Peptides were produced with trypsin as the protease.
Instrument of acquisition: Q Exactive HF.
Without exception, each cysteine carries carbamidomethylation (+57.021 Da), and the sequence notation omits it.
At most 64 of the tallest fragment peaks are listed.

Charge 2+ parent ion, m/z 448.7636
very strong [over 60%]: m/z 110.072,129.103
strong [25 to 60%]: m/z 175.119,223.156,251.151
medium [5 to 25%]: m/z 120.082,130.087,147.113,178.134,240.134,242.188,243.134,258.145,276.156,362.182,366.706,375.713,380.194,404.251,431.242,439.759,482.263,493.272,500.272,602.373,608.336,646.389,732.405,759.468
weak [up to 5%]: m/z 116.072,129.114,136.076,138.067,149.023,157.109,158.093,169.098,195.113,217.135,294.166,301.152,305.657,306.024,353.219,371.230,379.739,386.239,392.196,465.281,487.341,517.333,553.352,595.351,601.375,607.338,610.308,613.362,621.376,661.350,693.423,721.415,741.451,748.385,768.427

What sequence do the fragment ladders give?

The uncharged mass of the precursor at m/z 448.7636 (2+) is 895.513 Da.

y ladder as read from the C-terminus, with water plus a proton (19.018) as the base:
y1 147.113: +128.095 = K
y2 276.156: +129.043 = E
y3 404.251: +128.095 = K
y4 517.333: +113.082 = L/I
y5 646.389: +129.056 = E
y6 759.468: +113.079 = L/I
MH+ exceeds the last y ion by 137.05, corresponding to H

b series read N-terminus first; origin at a proton (1.007):
b2 251.151: +250.144 = a gap that may be H + L/I (this step gives no order)
b3 380.194: +129.043 = E
b4 493.272: +113.078 = L/I
b5 621.376: +128.104 = K
Step from the final b ion to the whole peptide (MH+ - H2O): 257.13 = a gap that may be A + W, or E + K, or R + T (this step gives no order)

Record: peptide HLELKEK, matched; mass 895.513 Da, calculated. Caveat: nothing in these steps tells L from I.

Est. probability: 99%
Peak annotations:
| m/z | ion |
|---|---|
| 110.072 | immonium H |
| 129.103 | y1-H2O |
| 130.087 | y1-NH3 |
| 147.113 | y1 |
| 223.156 | a2 |
| 242.188 | internal LK |
| 243.134 | internal LE |
| 251.151 | b2 |
| 258.145 | y2-H2O |
| 276.156 | y2 |
| 362.182 | b3-H2O |
| 366.706 | b6-H2O++ |
| 371.230 | y6-H2O++ |
| 375.713 | b6++ |
| 380.194 | b3 |
| 386.239 | y3-H2O |
| 404.251 | y3 |
| 439.759 | prec-H2O++ |
| 465.281 | a4 |
| 493.272 | b4 |
| 500.272 | internal ELKE |
| 517.333 | y4 |
| 621.376 | b5 |
| 646.389 | y5 |
| 732.405 | b6-H2O |
| 741.451 | y6-H2O |
| 759.468 | y6 |